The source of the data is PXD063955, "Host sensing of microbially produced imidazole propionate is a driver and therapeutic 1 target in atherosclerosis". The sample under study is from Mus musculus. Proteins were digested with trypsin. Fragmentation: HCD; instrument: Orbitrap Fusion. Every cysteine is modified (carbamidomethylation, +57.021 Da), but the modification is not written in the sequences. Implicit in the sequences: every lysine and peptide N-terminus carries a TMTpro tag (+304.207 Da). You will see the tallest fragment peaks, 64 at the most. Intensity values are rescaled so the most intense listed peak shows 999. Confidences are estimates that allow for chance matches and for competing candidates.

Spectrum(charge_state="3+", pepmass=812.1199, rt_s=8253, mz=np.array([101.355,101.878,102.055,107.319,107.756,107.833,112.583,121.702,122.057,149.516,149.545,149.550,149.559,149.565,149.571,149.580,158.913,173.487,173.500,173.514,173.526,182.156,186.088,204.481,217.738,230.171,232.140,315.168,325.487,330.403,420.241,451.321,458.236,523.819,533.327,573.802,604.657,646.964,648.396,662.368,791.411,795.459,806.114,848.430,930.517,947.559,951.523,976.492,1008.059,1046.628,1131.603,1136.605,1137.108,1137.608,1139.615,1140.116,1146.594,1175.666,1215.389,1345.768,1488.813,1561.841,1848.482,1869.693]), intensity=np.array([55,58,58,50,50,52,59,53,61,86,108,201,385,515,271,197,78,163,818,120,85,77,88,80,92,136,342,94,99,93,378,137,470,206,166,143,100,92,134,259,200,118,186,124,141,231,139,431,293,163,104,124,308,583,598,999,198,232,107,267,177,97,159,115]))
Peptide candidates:
1) DLEEGQLGLEVGKPEGR [0.99]
Modified residues: only the fixed ones; Matched intensity: 34%; Bond coverage: 13 of 16; From protein: Chondroitin sulfate proteoglycan 4 (Cspg4, Q8VHY0); Location: 2122-2138; Precursor neutral mass: 2433.338 Da; Order taken from the database: G12-K13, P14-E15, G16-R17
Peak assignments: 102.055 immonium E, 232.140 y2, 420.241 b1, 458.236 y4, 523.819 y7++, 533.327 b2, 662.368 b3, 791.411 b4, 806.114 p-H2O+++, 848.430 b5, 947.559 y6, 951.523 y15++, 976.492 b6, 1008.059 y16++, 1046.628 y7, 1146.594 b8, 1175.666 y8, 1345.768 y10